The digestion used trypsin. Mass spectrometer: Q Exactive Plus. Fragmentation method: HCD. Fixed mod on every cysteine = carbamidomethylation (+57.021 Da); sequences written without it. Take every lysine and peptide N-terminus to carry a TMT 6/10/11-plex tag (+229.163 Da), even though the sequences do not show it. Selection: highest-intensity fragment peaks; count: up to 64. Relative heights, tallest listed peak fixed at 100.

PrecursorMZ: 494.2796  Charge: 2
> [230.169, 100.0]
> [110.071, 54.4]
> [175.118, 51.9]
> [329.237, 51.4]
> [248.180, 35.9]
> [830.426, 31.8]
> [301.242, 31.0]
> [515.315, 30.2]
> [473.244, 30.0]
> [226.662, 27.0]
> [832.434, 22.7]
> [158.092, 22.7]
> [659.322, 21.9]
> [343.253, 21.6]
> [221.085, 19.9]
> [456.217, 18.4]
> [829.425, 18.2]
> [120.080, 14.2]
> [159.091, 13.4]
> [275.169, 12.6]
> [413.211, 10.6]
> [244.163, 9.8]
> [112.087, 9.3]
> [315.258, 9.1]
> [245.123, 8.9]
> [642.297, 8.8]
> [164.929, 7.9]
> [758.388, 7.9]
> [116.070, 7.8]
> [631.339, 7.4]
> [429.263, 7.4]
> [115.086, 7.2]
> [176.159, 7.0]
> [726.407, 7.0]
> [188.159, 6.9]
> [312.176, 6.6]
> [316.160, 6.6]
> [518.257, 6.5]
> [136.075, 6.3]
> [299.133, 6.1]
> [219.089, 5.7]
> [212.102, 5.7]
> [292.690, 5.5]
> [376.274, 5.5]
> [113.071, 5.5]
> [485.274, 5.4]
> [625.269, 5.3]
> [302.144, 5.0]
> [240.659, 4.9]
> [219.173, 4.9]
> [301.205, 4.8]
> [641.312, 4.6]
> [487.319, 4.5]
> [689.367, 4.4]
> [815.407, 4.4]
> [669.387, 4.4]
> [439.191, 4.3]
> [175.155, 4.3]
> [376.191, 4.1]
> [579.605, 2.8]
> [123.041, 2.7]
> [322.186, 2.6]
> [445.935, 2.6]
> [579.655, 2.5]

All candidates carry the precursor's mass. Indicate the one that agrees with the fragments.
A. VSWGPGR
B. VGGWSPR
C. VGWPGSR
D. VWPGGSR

Candidate D: VWPGGSR. Series b and y, matched ions: 3 for A, 3 for B, 5 for C and 8 for D.

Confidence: 99%
Peak identities: 175.118 is y1 | 376.191 is y4 | 473.244 is y5 | 659.322 is y6 | 329.237 is b1 | 515.315 is b2 | 669.387 is b4 | 726.407 is b5 | 158.092 is y1-NH3 | 245.123 is y2-NH3 | 302.144 is y3-NH3 | 456.217 is y5-NH3 | 641.312 is y6-H2O | 642.297 is y6-NH3 | 301.242 is a1 | 487.319 is a2 | 485.274 is prec-H2O 2+ | 212.102 is internal-PGG | 299.133 is internal-PGGS | 112.087 is imm. R-NH3 | 159.091 is imm. W | 230.169 is tag ion